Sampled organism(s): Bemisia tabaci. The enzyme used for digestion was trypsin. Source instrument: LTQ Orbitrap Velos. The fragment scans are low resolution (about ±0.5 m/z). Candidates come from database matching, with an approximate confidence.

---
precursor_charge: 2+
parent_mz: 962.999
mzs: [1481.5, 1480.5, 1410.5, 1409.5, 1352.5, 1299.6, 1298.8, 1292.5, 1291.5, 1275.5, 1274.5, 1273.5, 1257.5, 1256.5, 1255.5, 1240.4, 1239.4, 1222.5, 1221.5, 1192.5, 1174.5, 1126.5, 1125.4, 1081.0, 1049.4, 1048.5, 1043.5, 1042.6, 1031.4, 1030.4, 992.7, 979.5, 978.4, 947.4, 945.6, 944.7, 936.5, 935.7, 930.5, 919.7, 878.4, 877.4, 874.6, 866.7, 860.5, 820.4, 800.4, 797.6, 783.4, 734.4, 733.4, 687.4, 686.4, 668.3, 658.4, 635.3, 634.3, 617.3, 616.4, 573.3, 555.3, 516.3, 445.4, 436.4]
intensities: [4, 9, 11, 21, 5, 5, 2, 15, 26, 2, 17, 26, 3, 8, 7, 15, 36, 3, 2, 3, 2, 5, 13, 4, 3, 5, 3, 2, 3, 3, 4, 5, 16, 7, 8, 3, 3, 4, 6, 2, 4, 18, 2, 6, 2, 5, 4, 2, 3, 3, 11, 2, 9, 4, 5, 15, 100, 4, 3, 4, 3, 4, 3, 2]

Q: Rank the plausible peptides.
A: SPFLAGINFTGSVPTFNR 0.99

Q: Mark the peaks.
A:
b5+	516.3
b6-H2O+	555.3
b6+	573.3
y5-H2O+	616.4
y5+	634.3
y5+ M+1	635.3
a7+	658.4
b7-H2O+	668.3
b7+	686.4
b7+ M+1	687.4
y6+	733.4
y6+ M+1	734.4
b8-NH3+	783.4
b8+	800.4
y7+	820.4
y8+	877.4
y8+ M+1	878.4
b9-NH3+	930.5
b9+	947.4
y9+	978.4
y9+ M+1	979.5
b10-H2O+	1030.4
b10-NH3+	1031.4
b10+	1048.5
b10+ M+1	1049.4
y10+	1125.4
y10+ M+1	1126.5
b12-H2O+	1174.5
b12+	1192.5
y11-H2O+	1221.5
y11-NH3+	1222.5
y11+	1239.4
y11+ M+1	1240.4
b13-H2O+	1273.5
b13-H2O+ M+1	1274.5
b13+	1291.5
b13+ M+1	1292.5
y13+	1409.5
y13+ M+1	1410.5
y14+	1480.5
y14+ M+1	1481.5